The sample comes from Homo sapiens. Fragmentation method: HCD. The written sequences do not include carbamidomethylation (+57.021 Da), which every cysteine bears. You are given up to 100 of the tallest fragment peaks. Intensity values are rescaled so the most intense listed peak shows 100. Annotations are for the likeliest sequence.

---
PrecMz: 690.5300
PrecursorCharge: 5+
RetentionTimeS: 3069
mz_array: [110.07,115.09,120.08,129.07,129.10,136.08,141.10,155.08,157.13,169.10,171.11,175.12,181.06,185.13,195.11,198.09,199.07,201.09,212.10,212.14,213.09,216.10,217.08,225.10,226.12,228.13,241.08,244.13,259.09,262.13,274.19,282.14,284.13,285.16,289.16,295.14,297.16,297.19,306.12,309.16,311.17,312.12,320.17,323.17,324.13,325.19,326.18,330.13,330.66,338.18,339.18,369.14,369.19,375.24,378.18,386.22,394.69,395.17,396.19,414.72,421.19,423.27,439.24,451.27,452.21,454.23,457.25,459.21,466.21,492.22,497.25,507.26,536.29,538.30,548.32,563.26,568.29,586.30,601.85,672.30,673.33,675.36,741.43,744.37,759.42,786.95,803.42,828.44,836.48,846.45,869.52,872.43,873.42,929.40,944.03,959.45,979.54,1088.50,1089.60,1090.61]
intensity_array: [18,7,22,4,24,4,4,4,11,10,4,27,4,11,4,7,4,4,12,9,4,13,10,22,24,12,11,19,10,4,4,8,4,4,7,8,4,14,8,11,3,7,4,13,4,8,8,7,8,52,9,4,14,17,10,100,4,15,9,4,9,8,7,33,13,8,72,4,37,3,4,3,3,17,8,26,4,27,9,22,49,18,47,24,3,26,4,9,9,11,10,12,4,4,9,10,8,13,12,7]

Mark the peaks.
  175.12 y_1 +R
  289.16 y_3 +GG
  386.22 y_4 +P
  457.25 y_5 +A
  586.30 y_6 +E
  673.33 y_7 +S
  744.37 y_8 +A
  872.43 y_10 +GA
  959.45 y_11 +S
  1088.50 y_12 +E
  225.10 b_2 +SH
  338.18 b_3 +L
  451.27 b_4 +L
  548.32 b_5 +P
  759.42 b_7 +PN
  846.45 b_8 +S
  369.19 y_4-NH3
  568.29 y_6-H2O
  320.17 b_3-H2O
  828.44 b_8-H2O
  414.72 b_8-H2O²⁺
  423.27 a_4
  129.07 int(GA)
  141.10 int(PA-CO)
  155.08 int(PG)
  169.10 int(PA)
  171.11 int(AV)
  195.11 int(PP)
  198.09 int(SGA-H2O)
  199.07 int(ES-H2O)
  201.09 int(AE)
  212.10 int(PN)
  216.10 int(SGA)
  217.08 int(ES)
  226.12 int(PAG)
  228.13 int(VQ)
  241.08 int(EE-H2O)
  259.09 int(EE)
  309.16 int(PPN)
  312.12 int(AEE-H2O)
  325.19 int(PAGV)
  330.13 int(AEE)
  396.19 int(PPNS)
  454.23 int(PAGVE)
  110.07 H immonium
  120.08 F immonium

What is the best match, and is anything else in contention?
SHLLPPNSFEGAEEEAVQTPAGVESGAASEAPGGR
How sure: high
Alternative assignments: -

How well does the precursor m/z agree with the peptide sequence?
theoretical_mz=690.5309; error=-1.2 ppm.

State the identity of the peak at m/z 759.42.
The ion observed at m/z 759.42 is b_7. It represents the first 7 residues (SHLLPPN), charge 1+.

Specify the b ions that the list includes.
b2, b3, b4, b5, b7 and b8.